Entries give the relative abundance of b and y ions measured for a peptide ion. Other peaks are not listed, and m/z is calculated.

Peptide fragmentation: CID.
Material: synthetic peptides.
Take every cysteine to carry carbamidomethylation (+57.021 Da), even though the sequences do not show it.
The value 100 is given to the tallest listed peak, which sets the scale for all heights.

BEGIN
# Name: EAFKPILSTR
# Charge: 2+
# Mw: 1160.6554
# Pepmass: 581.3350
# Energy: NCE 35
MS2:
175.1190[2] y(1)
201.0870[4] b(2)
276.1666[15] y(2)
287.1552[1] b(5)++
295.1870[1] y(5)++
343.6972[1] b(6)++
343.7134[1] y(6)++
348.1554[3] b(3)
363.1987[5] y(3)
400.2393[2] b(7)++
407.7609[8] y(7)++
443.7553[1] b(8)++
476.2504[6] b(4)
476.2827[6] y(4)
481.2951[6] y(8)++
494.2791[2] b(9)++
516.8137[11] y(9)++
589.3668[3] y(5)
686.3872[100] b(6)
686.4196[100] y(6)
799.4713[1] b(7)
814.5145[7] y(7)
886.5033[1] b(8)
961.5829[3] y(8)
987.5510[2] b(9)
1032.6200[1] y(9)
END

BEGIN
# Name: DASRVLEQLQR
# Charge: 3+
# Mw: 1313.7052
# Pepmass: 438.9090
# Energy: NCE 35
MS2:
152.0924[1] y(2)++
175.1190[13] y(1)
187.0713[18] b(2)
208.6344[4] y(3)++
215.6059[2] b(4)++
265.1401[2] b(5)++
272.6637[10] y(4)++
274.1034[2] b(3)
303.1775[34] y(2)
321.6821[20] b(6)++
337.1850[10] y(5)++
386.2034[30] b(7)++
393.7271[5] y(6)++
416.2616[37] y(3)
430.2045[49] b(4)
443.2613[1] y(7)++
450.2327[11] b(8)++
506.7747[16] b(9)++
521.3118[7] y(8)++
529.2729[11] b(5)
544.3202[39] y(4)
564.8278[100] y(9)++
570.8040[7] b(10)++
600.3464[2] y(10)++
642.3569[13] b(6)
673.3628[20] y(5)
771.3995[7] b(7)
786.4468[2] y(6)
885.5153[1] y(7)
899.4581[7] b(8)
1012.5422[1] b(9)
END

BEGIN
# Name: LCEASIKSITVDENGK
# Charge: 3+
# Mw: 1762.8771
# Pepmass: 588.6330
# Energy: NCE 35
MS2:
204.1343[1] y(2)
224.1135[1] y(4)++
274.1220[9] b(2)
318.1772[1] y(3)
331.1612[1] y(6)++
381.6851[3] y(7)++
401.7100[1] b(7)++
403.1646[4] b(3)
438.2271[1] y(8)++
445.2260[3] b(8)++
447.2198[3] y(4)
474.2017[3] b(4)
481.7431[2] y(9)++
501.7681[5] b(9)++
545.7906[8] y(10)++
552.2919[8] b(10)++
561.2337[5] b(5)
562.2467[14] y(5)
601.8261[1] b(11)++
602.3326[4] y(11)++
645.8486[11] y(12)++
659.3396[3] b(12)++
661.3151[11] y(6)
674.3178[5] b(6)
681.3672[13] y(13)++
723.8609[1] b(13)++
745.8885[100] y(14)++
762.3629[28] y(7)
780.8823[1] b(14)++
802.4128[2] b(7)
809.3931[2] b(15)++
825.9038[23] y(15)++
875.4469[2] y(8)
889.4448[3] b(8)
962.4789[5] y(9)
1002.5289[3] b(9)
1090.5739[1] y(10)
1103.5765[1] b(10)
1202.6449[1] b(11)
1203.6580[1] y(11)
1290.6899[1] y(12)
1446.7145[1] b(13)
END

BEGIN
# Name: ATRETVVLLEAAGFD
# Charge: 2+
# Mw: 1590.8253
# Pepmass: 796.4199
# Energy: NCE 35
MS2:
281.1132[10] y(2)
329.1932[2] b(3)
338.1347[10] y(3)
379.2138[1] b(7)++
409.1718[18] y(4)
435.7558[1] b(8)++
458.2358[9] b(4)
480.2089[25] y(5)
492.2979[4] b(9)++
556.8192[15] b(10)++
559.2834[6] b(5)
592.3377[24] b(11)++
609.2515[54] y(6)
627.8563[26] b(12)++
656.3670[52] b(13)++
658.3519[47] b(6)
710.3776[4] y(13)++
722.3356[49] y(7)
729.9012[61] b(14)++
757.4203[76] b(7)
835.4196[49] y(8)
870.5043[66] b(8)
934.4880[29] y(9)
983.5884[100] b(9)
1033.5564[4] y(10)
1112.6310[66] b(10)
1134.6041[1] y(11)
1183.6681[39] b(11)
1254.7052[43] b(12)
1263.6467[1] y(12)
1311.7267[29] b(13)
1419.7478[1] y(13)
1458.7952[1] b(14)
END

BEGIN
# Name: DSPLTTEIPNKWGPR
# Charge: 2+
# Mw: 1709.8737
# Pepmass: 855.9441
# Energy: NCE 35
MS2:
272.1717[2] y(2)
300.1190[2] b(3)
329.1932[6] y(3)
413.2031[5] b(4)
427.7352[3] y(7)++
484.2773[4] y(8)++
514.2507[6] b(5)
515.2725[16] y(4)
599.3224[8] y(10)++
615.2985[3] b(6)
643.3674[6] y(5)
649.8462[14] y(11)++
691.8512[2] b(12)++
706.3882[5] y(12)++
720.3619[3] b(13)++
744.3410[11] b(7)
754.9146[100] y(13)++
757.4104[9] y(6)
768.8883[3] b(14)++
798.4307[93] y(14)++
857.4251[1] b(8)
954.4778[1] b(9)
967.5472[48] y(8)
1068.5208[1] b(10)
1096.5898[25] y(9)
1196.6157[1] b(11)
1197.6375[33] y(10)
1298.6852[18] y(11)
1382.6951[4] b(12)
1411.7692[2] y(12)
1439.7166[1] b(13)
1508.8220[1] y(13)
1536.7693[2] b(14)
END

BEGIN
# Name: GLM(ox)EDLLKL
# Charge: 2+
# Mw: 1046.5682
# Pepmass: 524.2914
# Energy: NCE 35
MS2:
171.1128[2] b(2)
260.1969[27] y(2)
301.1996[1] y(5)++
318.1482[4] b(3)
373.2809[9] y(3)
439.2386[40] y(7)++
447.1908[2] b(4)
458.7440[100] b(8)++
486.3650[3] y(4)
562.2177[3] b(5)
601.3920[3] y(5)
675.3018[9] b(6)
730.4345[15] y(6)
788.3859[81] b(7)
877.4699[17] y(7)
916.4808[33] b(8)
990.5540[1] y(8)
END

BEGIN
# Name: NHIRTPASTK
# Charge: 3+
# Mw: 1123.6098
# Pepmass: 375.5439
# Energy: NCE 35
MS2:
147.1128[11] y(1)
168.0999[1] y(3)++
183.1002[2] b(3)++
248.1605[5] y(2)
252.1091[38] b(2)
252.1448[38] y(5)++
261.1508[12] b(4)++
302.6687[14] y(6)++
311.6746[8] b(5)++
335.1925[7] y(3)
365.1932[27] b(3)
380.7192[4] y(7)++
395.7196[9] b(7)++
406.2296[3] y(4)
437.2613[100] y(8)++
439.2356[10] b(8)++
489.7594[21] b(9)++
503.2824[7] y(5)
505.7907[18] y(9)++
521.2943[3] b(4)
604.3301[4] y(6)
622.3420[2] b(5)
719.3947[1] b(6)
760.4312[1] y(7)
790.4318[1] b(7)
877.4639[1] b(8)
END

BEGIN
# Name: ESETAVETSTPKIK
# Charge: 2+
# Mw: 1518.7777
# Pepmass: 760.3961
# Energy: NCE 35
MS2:
217.0819[1] b(2)
260.1969[3] y(2)
346.1245[2] b(3)
388.2918[2] y(3)
447.1722[2] b(4)
452.2609[2] y(8)++
485.3446[36] y(4)
501.7951[2] y(9)++
518.2093[7] b(5)
537.3137[3] y(10)++
586.3923[14] y(5)
587.8375[11] y(11)++
617.2777[7] b(6)
652.3588[7] y(12)++
673.4243[23] y(6)
687.3434[1] b(13)++
695.8748[16] y(13)++
746.3203[4] b(7)
774.4720[45] y(7)
847.3680[4] b(8)
903.5146[100] y(8)
934.4000[1] b(9)
1002.5830[65] y(9)
1035.4476[2] b(10)
1073.6201[24] y(10)
1132.5005[1] b(11)
1174.6677[12] y(11)
1260.5955[1] b(12)
1303.7103[2] y(12)
1373.6794[10] b(13)
1390.7424[1] y(13)
END